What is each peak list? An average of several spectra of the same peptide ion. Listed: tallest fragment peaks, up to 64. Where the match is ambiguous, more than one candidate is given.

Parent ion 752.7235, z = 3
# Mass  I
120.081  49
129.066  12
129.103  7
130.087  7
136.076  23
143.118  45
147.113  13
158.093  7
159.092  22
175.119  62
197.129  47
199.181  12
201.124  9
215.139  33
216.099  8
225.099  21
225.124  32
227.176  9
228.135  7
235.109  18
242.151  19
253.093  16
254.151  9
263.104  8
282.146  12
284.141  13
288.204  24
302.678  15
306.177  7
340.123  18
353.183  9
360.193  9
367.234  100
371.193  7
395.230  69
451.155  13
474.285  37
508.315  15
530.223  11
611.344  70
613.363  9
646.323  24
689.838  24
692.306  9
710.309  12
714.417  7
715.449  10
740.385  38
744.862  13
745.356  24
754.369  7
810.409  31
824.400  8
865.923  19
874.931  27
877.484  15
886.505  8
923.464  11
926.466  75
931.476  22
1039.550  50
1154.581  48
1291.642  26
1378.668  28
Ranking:
- Q[-17.0265]IGLLELQSHDIWEHWLR: 0.99
PTMs: cyclisation to pyroglutamate on Q1
Explained intensity: 74%
Order not fixed by the main ion series: Q1-I2, L7-Q8
Interpreted peaks:
* 175.119 = y1+
* 288.204 = y2+
* 474.285 = y3+
* 611.344 = y4+
* 306.177 = y4++
* 740.385 = y5+
* 926.466 = y6+
* 1039.550 = y7+
* 1154.581 = y8+
* 1291.642 = y9+
* 646.323 = y9++
* 1378.668 = y10+
* 689.838 = y10++
* 810.409 = y12++
* 874.931 = y13++
* 931.476 = y14++
* 225.124 = b2+
* 282.146 = b3+
* 395.230 = b4+
* 508.315 = b5+
* 158.093 = y1-NH3+
* 744.862 = y11-H2O++
* 745.356 = y11-NH3++
* 865.923 = y13-H2O++
* 197.129 = a2+
* 254.151 = a3+
* 367.234 = a4+
* 199.181 = internal LL-CO
* 216.099 = internal QS
* 225.099 = internal SH
* 227.176 = internal LL
* 242.151 = internal LQ
* 253.093 = internal HD
* 340.123 = internal SHD
* 353.183 = internal ELQ-H2O
* 371.193 = internal ELQ
* 159.092 = W immonium

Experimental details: Origin (species): Escherichia coli. The data were collected using HCD fragmentation.